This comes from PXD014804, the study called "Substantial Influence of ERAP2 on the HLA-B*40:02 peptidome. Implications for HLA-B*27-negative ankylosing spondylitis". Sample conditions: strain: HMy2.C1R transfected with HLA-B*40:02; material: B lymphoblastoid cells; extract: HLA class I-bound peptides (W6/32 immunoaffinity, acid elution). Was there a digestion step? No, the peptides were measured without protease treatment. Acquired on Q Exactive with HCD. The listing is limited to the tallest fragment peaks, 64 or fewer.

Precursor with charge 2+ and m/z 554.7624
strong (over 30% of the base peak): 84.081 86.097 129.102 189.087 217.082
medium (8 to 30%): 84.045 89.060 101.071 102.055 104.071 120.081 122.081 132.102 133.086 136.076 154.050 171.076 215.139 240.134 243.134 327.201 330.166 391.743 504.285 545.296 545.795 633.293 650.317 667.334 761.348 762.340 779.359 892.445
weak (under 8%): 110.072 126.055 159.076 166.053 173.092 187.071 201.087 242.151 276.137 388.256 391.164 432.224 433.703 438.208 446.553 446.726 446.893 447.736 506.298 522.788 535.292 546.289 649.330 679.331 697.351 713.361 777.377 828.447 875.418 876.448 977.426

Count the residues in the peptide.
Length: 9 residues.

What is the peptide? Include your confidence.
SELEDM(+15.99)KQL (99%)

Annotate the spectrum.
mz,ion
84.045,imm(E-H2O)
84.081,imm(K-NH3)
86.097,imm(L/I)
101.071,imm(Q)
102.055,imm(E)
132.102,y1
189.087,a2
217.082,b2
242.151,y2-H2O
243.134,y2-NH3
276.137,int. M(+15.99)K
330.166,b3
388.256,y3
391.164,int. DM(+15.99)K
438.208,y7-NH3++
446.726,y7++
535.292,y4
633.293,y5-NH3
650.317,y5
761.348,y6-H2O
762.340,y6-NH3
779.359,y6
828.447,y7-CH4SO
875.418,y7-NH3
892.445,y7
977.426,b8

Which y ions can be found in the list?
y1, y3, y4, y5, y6 and y7.

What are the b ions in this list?
b2, b3 and b8.